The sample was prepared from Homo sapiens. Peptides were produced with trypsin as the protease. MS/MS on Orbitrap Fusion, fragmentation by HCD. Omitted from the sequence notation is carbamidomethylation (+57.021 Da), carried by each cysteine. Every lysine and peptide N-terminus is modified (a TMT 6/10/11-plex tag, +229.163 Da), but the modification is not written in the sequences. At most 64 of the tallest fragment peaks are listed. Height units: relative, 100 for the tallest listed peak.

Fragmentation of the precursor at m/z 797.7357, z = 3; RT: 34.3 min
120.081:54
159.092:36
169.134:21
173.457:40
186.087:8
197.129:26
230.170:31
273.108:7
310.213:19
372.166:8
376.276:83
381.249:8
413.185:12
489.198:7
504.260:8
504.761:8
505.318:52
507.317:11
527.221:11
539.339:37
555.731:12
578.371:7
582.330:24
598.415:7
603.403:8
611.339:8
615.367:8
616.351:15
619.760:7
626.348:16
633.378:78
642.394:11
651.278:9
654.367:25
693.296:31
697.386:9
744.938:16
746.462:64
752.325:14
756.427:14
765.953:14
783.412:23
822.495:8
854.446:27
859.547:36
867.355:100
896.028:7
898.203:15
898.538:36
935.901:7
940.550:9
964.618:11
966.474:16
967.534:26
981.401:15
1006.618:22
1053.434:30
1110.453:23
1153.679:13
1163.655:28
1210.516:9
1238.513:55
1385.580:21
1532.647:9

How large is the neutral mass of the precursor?
Neutral mass = 3 × (m/z − 1.00728) = 2390.185 Da.

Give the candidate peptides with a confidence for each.
TCCTDWGQFFLIQEK (very strong)

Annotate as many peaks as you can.
376.28 [y_1]; 505.32 [y_2]; 633.38 [y_3]; 746.46 [y_4]; 859.55 [y_5]; 1006.62 [y_6]; 1153.68 [y_7]; 651.28 [b_3]; 752.33 [b_4]; 867.36 [b_5]; 1053.43 [b_6]; 1110.45 [b_7]; 1238.51 [b_8]; 1385.58 [b_9]; 1532.65 [b_10]; 615.37 [y_3-18]; 616.35 [y_3-17]; 1210.52 [a_8]; 186.09 [int GQ]; 372.17 [int WGQ]; 120.08 [F immonium]; 159.09 [W immonium]; 230.17 [whole tag]

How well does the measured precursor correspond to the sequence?
Error in ppm: +2.0 (calculated m/z 797.7341).

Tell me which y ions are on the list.
y1, y2, y3, y4, y5, y6 and y7.